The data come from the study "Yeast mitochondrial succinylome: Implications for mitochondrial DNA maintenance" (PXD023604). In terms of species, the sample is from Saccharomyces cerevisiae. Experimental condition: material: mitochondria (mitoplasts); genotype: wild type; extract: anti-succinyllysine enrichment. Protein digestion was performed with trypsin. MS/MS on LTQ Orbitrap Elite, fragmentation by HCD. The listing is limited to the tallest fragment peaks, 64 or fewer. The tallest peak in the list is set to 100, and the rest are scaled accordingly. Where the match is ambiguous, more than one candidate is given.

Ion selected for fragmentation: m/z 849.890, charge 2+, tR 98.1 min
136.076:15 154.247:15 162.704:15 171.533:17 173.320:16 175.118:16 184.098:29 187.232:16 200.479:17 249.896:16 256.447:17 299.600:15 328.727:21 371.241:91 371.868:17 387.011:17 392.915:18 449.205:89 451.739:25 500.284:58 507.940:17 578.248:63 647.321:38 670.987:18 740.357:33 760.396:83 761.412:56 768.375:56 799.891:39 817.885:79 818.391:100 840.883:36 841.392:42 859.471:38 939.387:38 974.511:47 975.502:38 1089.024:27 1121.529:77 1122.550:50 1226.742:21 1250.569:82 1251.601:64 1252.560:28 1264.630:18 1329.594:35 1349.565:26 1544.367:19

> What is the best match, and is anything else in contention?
{"YGK(+100.02)EM(+15.99)DVLM(+15.99)EPVR": "99%"}

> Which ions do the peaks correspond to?
  175.118 y1
  371.241 y3
  500.284 y4
  647.321 y5
  760.396 y6
  859.471 y7
  974.511 y8
  1121.529 y9
  1250.569 y10
  449.205 b3
  578.248 b4
  939.387 b7
  840.883 p-H2O(2+)
  841.392 p-NH3(2+)
  136.076 imm Y

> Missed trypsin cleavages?
There are none.

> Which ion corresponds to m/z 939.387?
The ion observed at m/z 939.387 is b7. It represents the first 7 residues (YGKEMDV), charge 1+.